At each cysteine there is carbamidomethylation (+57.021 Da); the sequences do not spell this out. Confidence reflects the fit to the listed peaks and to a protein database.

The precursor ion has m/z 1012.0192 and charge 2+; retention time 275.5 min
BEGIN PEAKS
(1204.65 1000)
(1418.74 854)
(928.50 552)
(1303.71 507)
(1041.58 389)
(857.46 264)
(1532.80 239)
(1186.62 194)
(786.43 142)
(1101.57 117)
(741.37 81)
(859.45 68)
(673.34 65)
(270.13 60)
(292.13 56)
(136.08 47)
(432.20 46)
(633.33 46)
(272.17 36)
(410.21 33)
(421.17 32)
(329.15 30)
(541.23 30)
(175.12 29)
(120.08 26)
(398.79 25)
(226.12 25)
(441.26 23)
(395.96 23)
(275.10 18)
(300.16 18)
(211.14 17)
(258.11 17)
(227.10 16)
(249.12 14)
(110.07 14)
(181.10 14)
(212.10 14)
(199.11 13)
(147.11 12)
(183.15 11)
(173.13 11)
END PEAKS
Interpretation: YQEALDVYLAALQICPR (confidence 99%)
Mods: only the fixed ones
Formula: C91H143N23O27S
Theoretical neutral mass: 2022.0244 Da
Precursor error: -0.3 ppm
Intensity explained: 78%
Cleavages seen: 13 of 16
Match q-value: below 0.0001
Protein: Ankyrin repeat containing protein / TPR domain-containing protein (BN1205_038240, B9Q0K8)
Location: 444-460
Organism: Toxoplasma gondii
Stretches of unproven order: Y1-Q2, A4-L5, Q13-I14
Fragment matches:
y1+: 175.12
y2+: 272.17
y3+: 432.20
y5+: 673.34
y6+: 786.43
y7+: 857.46
y8+: 928.50
y9+: 1041.58
y10+: 1204.65
y11+: 1303.71
y12+: 1418.74
b2+: 292.13
b3+: 421.17
b2-NH3+: 275.10
int(QE): 258.11
int(ALD): 300.16
immonium Y: 136.08

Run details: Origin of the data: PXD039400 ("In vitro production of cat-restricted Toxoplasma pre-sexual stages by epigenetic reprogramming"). The study's record names Homo sapiens and Toxoplasma gondii RH. Recorded for this sample: strain: RH AP2XII-1 mAID / AP2XI-2 mAID; material: infected human foreskin fibroblast cells; genotype: AP2XII-1 and AP2XI-2 conditional double knockdown (auxin-inducible degron); treatment: indole-3-acetic acid (AP2 depletion); time: 48 h; medium: DMEM with 10% fetal bovine serum. Digestion was done with trypsin. For these measurements the instrument was Q Exactive HF.